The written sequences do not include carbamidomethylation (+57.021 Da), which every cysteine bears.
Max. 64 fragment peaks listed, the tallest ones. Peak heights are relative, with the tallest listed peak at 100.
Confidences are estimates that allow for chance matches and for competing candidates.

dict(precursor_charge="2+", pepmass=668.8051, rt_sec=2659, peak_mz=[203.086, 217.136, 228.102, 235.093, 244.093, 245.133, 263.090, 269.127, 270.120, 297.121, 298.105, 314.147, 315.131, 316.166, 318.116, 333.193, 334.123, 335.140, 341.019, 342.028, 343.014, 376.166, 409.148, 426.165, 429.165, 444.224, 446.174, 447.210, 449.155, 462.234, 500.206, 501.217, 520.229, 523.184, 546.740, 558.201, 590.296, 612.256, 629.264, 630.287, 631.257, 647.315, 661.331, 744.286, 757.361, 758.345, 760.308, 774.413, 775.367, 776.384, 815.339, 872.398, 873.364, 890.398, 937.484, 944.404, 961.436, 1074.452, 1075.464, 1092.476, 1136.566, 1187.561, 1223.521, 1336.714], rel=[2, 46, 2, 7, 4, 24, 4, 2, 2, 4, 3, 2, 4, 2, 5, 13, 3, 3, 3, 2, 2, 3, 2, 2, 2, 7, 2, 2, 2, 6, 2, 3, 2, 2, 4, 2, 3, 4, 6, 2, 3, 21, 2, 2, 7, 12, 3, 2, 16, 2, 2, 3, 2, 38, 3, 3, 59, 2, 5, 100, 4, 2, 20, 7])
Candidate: IMMADQGQEWK
Chance of being right: 99%
Mods: none | Elemental formula: C57H89N15O18S2 | Monoisotopic mass: 1335.5951 Da | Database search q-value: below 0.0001 | Precursor neutral mass: 1335.596 Da
Matched peaks: y9 (1092.476), y8 (961.436), a2 (217.136), y7 (890.398), b2 (245.133), y5 (647.315), y10 (1223.521), y6 (775.367), y2 (333.193), y6-NH3 (758.345), y3-H2O (444.224), y6-H2O (757.361), internal MM-CO (235.093), y3 (462.234), y9-NH3 (1075.464), internal ADQ (315.131), y10 2+ (612.256), y9 2+ (546.740), internal MM (263.090), internal DQ (244.093), y4 (590.296), b3 (376.166), y8-NH3 (944.404), internal MMA (334.123), y7-H2O (872.398), internal MADQ (446.174), internal MA (203.086), internal MMAD (449.155), b4 (447.210), y5-NH3 (630.287), y2-NH3 (316.166), y7-NH3 (873.364), y9-H2O (1074.452), internal QGQ (314.147)

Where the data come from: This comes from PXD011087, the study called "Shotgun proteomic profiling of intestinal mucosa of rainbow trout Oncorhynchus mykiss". Sampled organism(s): Oncorhynchus mykiss. The sample was digested using trypsin. What were the spectra measured on? TripleTOF 5600.